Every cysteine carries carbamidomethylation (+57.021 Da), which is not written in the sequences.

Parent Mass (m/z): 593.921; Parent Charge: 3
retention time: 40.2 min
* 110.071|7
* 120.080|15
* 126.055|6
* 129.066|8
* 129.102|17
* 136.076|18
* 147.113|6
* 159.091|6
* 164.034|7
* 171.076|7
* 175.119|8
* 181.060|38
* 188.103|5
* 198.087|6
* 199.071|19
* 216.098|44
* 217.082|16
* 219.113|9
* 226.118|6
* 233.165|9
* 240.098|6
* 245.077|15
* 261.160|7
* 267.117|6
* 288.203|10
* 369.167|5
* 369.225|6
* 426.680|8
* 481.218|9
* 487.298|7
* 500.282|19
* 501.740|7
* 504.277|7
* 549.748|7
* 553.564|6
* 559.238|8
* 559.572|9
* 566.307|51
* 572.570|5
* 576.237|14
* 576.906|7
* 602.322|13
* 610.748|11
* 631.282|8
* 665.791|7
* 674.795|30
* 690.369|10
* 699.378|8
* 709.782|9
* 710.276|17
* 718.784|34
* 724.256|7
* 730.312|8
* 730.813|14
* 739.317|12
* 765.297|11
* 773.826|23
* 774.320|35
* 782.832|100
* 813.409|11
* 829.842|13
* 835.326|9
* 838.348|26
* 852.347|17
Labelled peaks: 147.113 (y1+), 500.282 (y4+), 699.378 (y6+), 852.347 (y7+), 426.680 (y7++), 549.748 (y9++), 631.282 (y10++), 674.795 (y11++), 739.317 (y12++), 782.832 (y13++), 216.098 (b2+), 129.102 (y1-H2O+), 835.326 (y7-NH3+), 665.791 (y11-H2O++), 730.312 (y12-H2O++), 773.826 (y13-H2O++), 774.320 (y13-NH3++), 838.348 (y14-NH3++), 198.087 (b2-H2O+), 199.071 (b2-NH3+), 188.103 (a2+), 217.082 (internal-SE), 226.118 (internal-QP), 120.080 (immonium F), 136.076 (immonium Y), 730.813 (y12-H2O++ 13C)
Best hit: SQSESYFVDAQPQQK and a calcium ion in place of two protons (+37.947 Da), position not fixed by the fragments - good, 90%
Precursor neutral mass: 1778.741 Da

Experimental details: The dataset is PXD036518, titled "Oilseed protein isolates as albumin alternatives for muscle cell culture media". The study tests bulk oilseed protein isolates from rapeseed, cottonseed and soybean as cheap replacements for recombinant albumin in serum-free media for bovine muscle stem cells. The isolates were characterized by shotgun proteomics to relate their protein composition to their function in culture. Sample details: organism: Glycine max; material: soybean protein isolate; extract: alkaline extraction, acid precipitation, soluble at pH 7.2, ultrafiltration 3 kDa. Proteins were proteolysed with trypsin. Run on Orbitrap Exploris 480, fragmented with HCD.